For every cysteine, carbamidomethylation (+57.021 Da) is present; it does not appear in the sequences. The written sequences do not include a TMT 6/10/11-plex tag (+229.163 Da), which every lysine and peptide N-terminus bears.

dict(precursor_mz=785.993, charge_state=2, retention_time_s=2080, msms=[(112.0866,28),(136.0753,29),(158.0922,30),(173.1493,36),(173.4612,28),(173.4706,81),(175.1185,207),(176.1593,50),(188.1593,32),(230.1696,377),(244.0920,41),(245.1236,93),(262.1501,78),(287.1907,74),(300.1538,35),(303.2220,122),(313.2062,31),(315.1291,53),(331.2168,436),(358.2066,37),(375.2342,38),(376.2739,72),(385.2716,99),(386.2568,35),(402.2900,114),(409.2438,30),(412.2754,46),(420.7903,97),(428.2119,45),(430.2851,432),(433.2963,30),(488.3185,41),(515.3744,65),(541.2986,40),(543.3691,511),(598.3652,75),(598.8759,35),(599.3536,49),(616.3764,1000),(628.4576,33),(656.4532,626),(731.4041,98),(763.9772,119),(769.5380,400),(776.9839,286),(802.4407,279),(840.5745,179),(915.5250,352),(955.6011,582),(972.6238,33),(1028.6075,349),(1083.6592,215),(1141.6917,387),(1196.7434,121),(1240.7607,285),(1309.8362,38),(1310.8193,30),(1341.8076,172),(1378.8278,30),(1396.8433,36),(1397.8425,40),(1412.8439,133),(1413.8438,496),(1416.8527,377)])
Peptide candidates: {"TVLLLADQLISR": "90%"}
Monoisotopic mass: 1569.9657 Da | Share of listed intensity explained: 78% | Bonds covered: 11 of 11 | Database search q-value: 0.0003 | Species: Chaetomium thermophilum | Neutral mass: 1569.971 Da | Order not fixed by the main ion series: none
Explained peaks:
112.09	R-17 immonium
158.09	y(1)-17
175.12	y(1)
230.17	tag ion
244.09	internal DQ
245.12	y(2)-17
262.15	y(2)
300.15	internal LAD
303.22	a(1)
315.13	internal ADQ
331.22	b(1)
358.21	y(3)-17
375.23	y(3)
402.29	a(2)
412.28	b(2)-18
428.21	internal LADQ
430.29	b(2)
488.32	y(4)
515.37	a(3)
543.37	b(3)
598.37	y(5)-18
599.35	y(5)-17
616.38	y(5)
628.46	a(4)
656.45	b(4)
731.40	y(6)
769.54	b(5)
776.98	precursor-18^2+
802.44	y(7)
840.57	b(6)
915.53	y(8)
955.60	b(7)
1028.61	y(9)
1083.66	b(8)
1141.69	y(10)
1196.74	b(9)
1240.76	y(11)
1309.84	b(10)

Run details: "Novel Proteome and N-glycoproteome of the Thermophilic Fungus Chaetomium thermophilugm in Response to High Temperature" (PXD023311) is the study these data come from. Sample species: Thermochaetoides thermophila. Recorded for this sample: strain: CGMCC 3.17990; material: mycelium; medium: CCM medium; time: 3 days growth; temperature: 30, 50 and 55 °C mixed in one TMT set; fraction: 13. The digesting enzyme was trypsin. Fragmentation by HCD; spectra measured on Q Exactive Plus.